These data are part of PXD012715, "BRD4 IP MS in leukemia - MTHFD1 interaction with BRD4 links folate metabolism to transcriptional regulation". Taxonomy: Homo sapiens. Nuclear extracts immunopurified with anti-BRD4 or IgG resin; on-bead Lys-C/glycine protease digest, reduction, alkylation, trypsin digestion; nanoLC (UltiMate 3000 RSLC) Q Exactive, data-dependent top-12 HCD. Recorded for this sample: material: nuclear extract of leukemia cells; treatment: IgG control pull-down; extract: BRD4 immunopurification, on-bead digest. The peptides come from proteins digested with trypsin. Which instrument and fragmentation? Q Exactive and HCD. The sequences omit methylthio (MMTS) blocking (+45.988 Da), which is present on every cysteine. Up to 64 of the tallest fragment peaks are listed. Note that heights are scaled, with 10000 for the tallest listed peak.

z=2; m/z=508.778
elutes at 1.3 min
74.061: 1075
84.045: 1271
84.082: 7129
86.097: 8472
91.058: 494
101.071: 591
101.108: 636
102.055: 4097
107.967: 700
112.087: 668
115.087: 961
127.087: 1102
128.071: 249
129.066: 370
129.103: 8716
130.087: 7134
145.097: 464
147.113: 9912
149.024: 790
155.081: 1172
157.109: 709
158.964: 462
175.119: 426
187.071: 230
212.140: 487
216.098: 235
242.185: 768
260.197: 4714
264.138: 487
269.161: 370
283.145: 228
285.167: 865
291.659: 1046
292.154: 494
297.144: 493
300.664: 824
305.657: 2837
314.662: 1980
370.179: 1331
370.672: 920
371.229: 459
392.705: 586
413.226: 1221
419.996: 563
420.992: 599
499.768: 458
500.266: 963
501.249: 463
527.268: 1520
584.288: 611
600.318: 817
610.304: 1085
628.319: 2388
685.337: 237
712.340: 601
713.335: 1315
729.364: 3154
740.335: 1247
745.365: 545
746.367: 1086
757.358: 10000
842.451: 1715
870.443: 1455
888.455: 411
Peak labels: 74.061 = imm. T; 84.045 = imm. E-H2O; 84.082 = imm. K-NH3; 86.097 = imm. L/I; 101.071 = imm. Q; 101.108 = imm. K; 102.055 = imm. E; 112.087 = imm. R-NH3; 129.103 = y1-H2O; 130.087 = y1-NH3; 147.113 = y1; 216.098 = int. NT; 242.185 = y2-H2O; 260.197 = y2; 264.138 = b4++; 285.167 = b2; 305.657 = b5-H2O++; 314.662 = b5++; 370.179 = b6-H2O++; 370.672 = b6-NH3++; 371.229 = y3-H2O; 413.226 = b3; 499.768 = prec-H2O++; 500.266 = prec-NH3++; 527.268 = b4; 600.318 = a5; 610.304 = b5-H2O; 628.319 = b5; 729.364 = a6; 740.335 = b6-NH3; 757.358 = b6; 842.451 = a7; 870.443 = b7
Assignment: RQQNTELK
ID confidence: 99%
Close rivals: n/a
PTMs: none
Formula: C41H73N15O15
Share of listed intensity explained: 83%
Cleavages seen: 6 of 7
From protein: Hemogen (HEMGN, Q9BXL5)
Precursor neutral mass: 1015.541 Da
Stretches of unproven order: R1-Q2